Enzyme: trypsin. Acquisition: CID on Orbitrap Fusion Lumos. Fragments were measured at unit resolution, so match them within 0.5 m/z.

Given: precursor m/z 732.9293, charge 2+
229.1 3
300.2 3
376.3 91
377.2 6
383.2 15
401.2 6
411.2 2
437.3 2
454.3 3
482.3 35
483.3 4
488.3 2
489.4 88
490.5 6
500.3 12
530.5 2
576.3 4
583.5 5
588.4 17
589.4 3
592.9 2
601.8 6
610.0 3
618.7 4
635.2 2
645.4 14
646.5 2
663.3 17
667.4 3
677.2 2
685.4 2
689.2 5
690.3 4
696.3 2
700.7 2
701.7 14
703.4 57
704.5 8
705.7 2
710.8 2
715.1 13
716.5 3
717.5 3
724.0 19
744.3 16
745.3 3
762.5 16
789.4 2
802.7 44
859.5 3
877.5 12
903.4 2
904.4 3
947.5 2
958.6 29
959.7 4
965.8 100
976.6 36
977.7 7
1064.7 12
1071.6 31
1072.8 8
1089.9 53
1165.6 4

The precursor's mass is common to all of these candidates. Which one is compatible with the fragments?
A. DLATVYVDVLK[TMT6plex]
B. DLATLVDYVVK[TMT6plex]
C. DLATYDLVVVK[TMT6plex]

Answer: A
The b and y ion matches total 20 for A, 9 for B and 9 for C.

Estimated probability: 99%
Fragment annotation: b2 (229.1), b3 (300.2), y1 (376.3), y1 isotope (377.2), b4-H2O (383.2), b4 (401.2), b5-H2O (482.3), b5-H2O isotope (483.3), y2 (489.4), y2 isotope (490.5), b5 (500.3), y8^2+ (583.5), y3 (588.4), y3 isotope (589.4), b6-H2O (645.4), b6-H2O isotope (646.5), b6 (663.3), y4-H2O (685.4), y4 (703.4), y4 isotope (704.5), precursor-H2O^2+ (724.0), b7-H2O (744.3), b7-H2O isotope (745.3), b7 (762.5), y5 (802.7), b8-H2O (859.5), b8 (877.5), b9-H2O (958.6), b9-H2O isotope (959.7), y6 (965.8), b9 (976.6), b9 isotope (977.7), y7 (1064.7), b10-H2O (1071.6), b10 (1089.9), y8 (1165.6)